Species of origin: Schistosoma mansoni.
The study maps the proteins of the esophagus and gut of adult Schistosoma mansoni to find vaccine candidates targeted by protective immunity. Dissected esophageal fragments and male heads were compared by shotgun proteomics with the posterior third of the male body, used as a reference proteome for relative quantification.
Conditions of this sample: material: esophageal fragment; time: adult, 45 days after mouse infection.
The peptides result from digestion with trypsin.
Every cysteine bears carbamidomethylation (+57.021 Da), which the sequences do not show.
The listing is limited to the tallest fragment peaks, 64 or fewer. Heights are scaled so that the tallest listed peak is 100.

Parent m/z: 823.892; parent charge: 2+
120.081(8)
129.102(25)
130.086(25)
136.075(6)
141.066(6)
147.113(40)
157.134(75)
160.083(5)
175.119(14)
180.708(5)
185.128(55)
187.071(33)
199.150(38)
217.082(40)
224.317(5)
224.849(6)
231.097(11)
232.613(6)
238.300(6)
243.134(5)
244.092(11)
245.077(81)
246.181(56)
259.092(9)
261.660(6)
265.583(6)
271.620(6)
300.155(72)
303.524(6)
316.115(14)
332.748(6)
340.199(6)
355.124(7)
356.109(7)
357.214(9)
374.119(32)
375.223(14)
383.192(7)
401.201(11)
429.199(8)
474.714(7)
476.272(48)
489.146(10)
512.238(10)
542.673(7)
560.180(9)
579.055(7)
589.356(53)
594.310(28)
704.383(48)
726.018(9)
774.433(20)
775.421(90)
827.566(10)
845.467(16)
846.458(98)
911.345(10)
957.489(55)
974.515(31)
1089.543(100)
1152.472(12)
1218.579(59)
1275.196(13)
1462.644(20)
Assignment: LADEEDQAAN(+0.98)LTEVK (99%)
Formula: C68H111N17O30
Monoisotopic mass: 1645.7683 Da
Explained intensity: 79%
Bonds covered: 13 of 14
Precursor neutral mass: 1645.769 Da
Peaks accounted for:
m/z 147.11: y1
m/z 246.18: y2
m/z 375.22: y3
m/z 476.27: y4
m/z 589.36: y5
m/z 704.38: y6
m/z 775.42: y7
m/z 846.46: y8
m/z 974.52: y9
m/z 1089.54: y10
m/z 1218.58: y11
m/z 1462.64: y13
m/z 185.13: b2
m/z 300.16: b3
m/z 429.20: b4
m/z 129.10: y1-H2O
m/z 130.09: y1-NH3
m/z 357.21: y3-H2O
m/z 957.49: y9-NH3
m/z 157.13: a2
m/z 401.20: a4
m/z 187.07: internal AD
m/z 217.08: internal DE-CO
m/z 231.10: internal TE
m/z 244.09: internal DQ
m/z 245.08: internal DE
m/z 259.09: internal EE
m/z 316.12: internal ADE
m/z 356.11: internal DEE-H2O
m/z 374.12: internal DEE
m/z 489.15: internal DEED